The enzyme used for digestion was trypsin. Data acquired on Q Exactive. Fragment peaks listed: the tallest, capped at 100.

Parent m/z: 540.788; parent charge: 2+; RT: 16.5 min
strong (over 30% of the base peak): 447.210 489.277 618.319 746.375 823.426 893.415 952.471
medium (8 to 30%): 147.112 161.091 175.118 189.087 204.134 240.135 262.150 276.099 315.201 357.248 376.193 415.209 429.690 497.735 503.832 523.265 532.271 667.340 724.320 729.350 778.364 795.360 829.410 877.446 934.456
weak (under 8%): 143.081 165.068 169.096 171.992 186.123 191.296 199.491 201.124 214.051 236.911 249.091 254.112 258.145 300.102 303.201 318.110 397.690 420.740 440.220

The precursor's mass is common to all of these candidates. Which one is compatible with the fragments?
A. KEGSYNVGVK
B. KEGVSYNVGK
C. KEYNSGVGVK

B
Looking at matched b and y ions, we get 7 for A, 10 for B and 7 for C.

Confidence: 99%
Explained peaks: 147.112 -> y1; 204.134 -> y2; 303.201 -> y3; 667.340 -> y6; 823.426 -> y8; 952.471 -> y9; 258.145 -> b2; 778.364 -> b7; 877.446 -> b8; 934.456 -> b9; 186.123 -> y2-18; 240.135 -> b2-18; 532.271 -> prec-17^2
Another precursor seems to contribute: STM[Oxidation]QELNSR/2 at m/z 541.25, with 175.118 -> y1; 189.087 -> b2; 262.150 -> y2; 376.193 -> y3; 489.277 -> y4; 618.319 -> y5; 746.375 -> y6; 893.415 -> y7